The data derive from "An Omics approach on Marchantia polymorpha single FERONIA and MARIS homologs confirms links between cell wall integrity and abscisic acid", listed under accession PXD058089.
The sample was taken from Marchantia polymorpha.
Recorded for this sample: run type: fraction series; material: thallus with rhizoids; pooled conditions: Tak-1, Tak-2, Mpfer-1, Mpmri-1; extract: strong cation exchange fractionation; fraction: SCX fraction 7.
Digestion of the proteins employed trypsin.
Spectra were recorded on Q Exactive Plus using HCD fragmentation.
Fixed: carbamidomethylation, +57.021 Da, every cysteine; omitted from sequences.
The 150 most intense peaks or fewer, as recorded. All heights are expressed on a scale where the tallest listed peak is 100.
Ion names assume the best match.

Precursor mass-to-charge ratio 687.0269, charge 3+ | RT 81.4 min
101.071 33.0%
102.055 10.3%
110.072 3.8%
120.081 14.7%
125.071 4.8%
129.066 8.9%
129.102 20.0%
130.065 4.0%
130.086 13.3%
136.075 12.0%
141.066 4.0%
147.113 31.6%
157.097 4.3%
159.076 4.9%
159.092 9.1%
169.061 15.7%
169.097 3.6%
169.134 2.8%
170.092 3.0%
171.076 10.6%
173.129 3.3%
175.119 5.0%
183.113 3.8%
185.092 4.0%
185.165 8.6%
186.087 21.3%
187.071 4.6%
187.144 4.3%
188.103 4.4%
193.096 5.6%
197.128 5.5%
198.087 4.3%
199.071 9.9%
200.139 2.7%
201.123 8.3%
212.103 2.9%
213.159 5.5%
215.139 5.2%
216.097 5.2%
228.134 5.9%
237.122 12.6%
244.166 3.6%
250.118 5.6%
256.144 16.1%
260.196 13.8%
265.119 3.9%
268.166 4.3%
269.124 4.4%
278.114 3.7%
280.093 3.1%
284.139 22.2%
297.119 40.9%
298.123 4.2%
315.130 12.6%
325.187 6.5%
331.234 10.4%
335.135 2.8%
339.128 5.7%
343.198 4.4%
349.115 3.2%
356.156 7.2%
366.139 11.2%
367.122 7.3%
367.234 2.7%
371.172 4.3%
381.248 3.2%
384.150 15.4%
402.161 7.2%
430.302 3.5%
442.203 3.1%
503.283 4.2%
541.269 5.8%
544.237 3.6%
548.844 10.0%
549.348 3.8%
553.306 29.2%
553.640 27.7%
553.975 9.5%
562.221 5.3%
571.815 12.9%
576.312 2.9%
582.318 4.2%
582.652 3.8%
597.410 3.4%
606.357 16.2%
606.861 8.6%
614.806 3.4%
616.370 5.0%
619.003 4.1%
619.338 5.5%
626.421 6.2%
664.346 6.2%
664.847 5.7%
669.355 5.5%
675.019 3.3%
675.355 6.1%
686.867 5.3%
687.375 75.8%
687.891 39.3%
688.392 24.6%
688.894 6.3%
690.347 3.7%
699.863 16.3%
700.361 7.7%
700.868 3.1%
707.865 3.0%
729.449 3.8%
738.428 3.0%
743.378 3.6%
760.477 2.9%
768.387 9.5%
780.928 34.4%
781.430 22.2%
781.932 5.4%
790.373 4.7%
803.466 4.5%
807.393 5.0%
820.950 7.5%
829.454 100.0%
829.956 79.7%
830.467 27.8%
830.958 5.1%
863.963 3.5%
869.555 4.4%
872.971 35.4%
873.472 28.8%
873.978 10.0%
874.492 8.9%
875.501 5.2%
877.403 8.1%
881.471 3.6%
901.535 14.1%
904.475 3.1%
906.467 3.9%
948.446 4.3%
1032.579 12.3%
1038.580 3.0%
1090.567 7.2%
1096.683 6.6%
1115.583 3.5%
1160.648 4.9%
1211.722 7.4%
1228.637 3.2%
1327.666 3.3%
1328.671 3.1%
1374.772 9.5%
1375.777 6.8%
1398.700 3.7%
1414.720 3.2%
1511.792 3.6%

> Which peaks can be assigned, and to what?
147.113 → y1
260.196 → y2
331.234 → y3
430.302 → y4
626.421 → y6
869.555 → y8
1096.683 → y10
548.844 → y10^2
606.357 → y11^2
1374.772 → y12
780.928 → y13^2
829.454 → y14^2
872.971 → y15^2
582.318 → y15^3
187.071 → b2
315.130 → b3
402.161 → b4
129.102 → y1-18
130.086 → y1-17
863.963 → y15-18^2
169.061 → b2-18
297.119 → b3-18
384.150 → b4-18
102.055 → a1
159.076 → a2
157.097 → SP-28 internal
169.134 → PV-28 internal
173.129 → LS-28 internal
183.113 → LS-18 internal
185.092 → SP internal
186.087 → GQ internal
188.103 → QS-28 internal
197.128 → PV internal
198.087 → QS-18 internal
200.139 → NL-28 internal
201.123 → LS internal
216.097 → QS internal
228.134 → NL internal
256.144 → PW-28 internal
284.139 → PW internal
367.234 → PVVA internal
371.172 → SPW internal
101.071 → Q immonium
136.075 → Y immonium
159.092 → W immonium
298.123 → b3-18+i
549.348 → y10^2+i
582.652 → y15^3+i
606.861 → y11^2+i
781.430 → y13^2+i
781.932 → y13^2+2i
829.956 → y14^2+i
873.472 → y15^2+i
873.978 → y15^2+2i
1375.777 → y12+i

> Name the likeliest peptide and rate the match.
EGQSPWYDNLSRPVVALK
Match probability: 99%